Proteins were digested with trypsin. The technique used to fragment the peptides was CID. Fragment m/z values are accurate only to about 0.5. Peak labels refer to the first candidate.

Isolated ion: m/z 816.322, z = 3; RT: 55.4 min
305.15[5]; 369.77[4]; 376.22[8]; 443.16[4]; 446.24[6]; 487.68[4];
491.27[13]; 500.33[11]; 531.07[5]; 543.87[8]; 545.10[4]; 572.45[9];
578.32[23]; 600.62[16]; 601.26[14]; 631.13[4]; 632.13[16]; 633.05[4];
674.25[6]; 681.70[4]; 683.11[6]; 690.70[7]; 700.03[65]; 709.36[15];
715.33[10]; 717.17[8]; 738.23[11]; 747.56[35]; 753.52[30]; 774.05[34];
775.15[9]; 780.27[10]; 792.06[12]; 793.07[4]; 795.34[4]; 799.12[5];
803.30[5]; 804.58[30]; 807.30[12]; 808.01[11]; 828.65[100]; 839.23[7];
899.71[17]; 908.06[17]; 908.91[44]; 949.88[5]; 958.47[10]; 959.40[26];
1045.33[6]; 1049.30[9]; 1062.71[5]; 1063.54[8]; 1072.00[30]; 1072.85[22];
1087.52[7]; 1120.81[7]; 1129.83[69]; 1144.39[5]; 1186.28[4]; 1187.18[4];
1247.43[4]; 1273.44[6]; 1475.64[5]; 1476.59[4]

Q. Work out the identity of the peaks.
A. 376.22 (y1 +K[TMT6plex]), 491.27 (y2 +D), 578.32 (y3 +S), 738.23 (y4 +C[Carbamidomethyl]), 369.77 (y4 2+), 839.23 (y5 +T), 500.33 (y6 2+ +C[Carbamidomethyl]), 543.87 (y7 2+ +S), 572.45 (y8 2+ +G), 600.62 (y9 2+ +G), 700.03 (y11 2+ +PT), 780.27 (y12 2+ +C[Carbamidomethyl]), 828.65 (y13 2+ +P), 908.06 (y14 2+ +C[Carbamidomethyl]), 1072.00 (y17 2+ +PET), 1129.83 (y18 2+ +D), 305.15 (b2 +[Acetyl]-M[Oxidation]D), 531.07 (b4 +PE), 632.13 (b5 +T), 792.06 (b6 +C[Carbamidomethyl]), 1049.30 (b8 +PC[Carbamidomethyl]), 1247.43 (b10 +PT), 804.58 (b14 2+), 690.70 (y11-H2O 2+), 949.88 (y15-H2O 2+), 774.05 (b6-H2O), 633.05 (b5 13C), 775.15 (b6-H2O 13C), 793.07 (b6 13C)

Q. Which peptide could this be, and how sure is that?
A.
1. [Acetyl]-M[Oxidation]DPETC[Carbamidomethyl]PC[Carbamidomethyl]PTGGSC[Carbamidomethyl]TC[Carbamidomethyl]SDK[TMT6plex] (0.99)

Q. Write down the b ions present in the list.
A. b2, b4, b5, b6, b8, b10 and b14.

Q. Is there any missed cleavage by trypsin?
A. None present.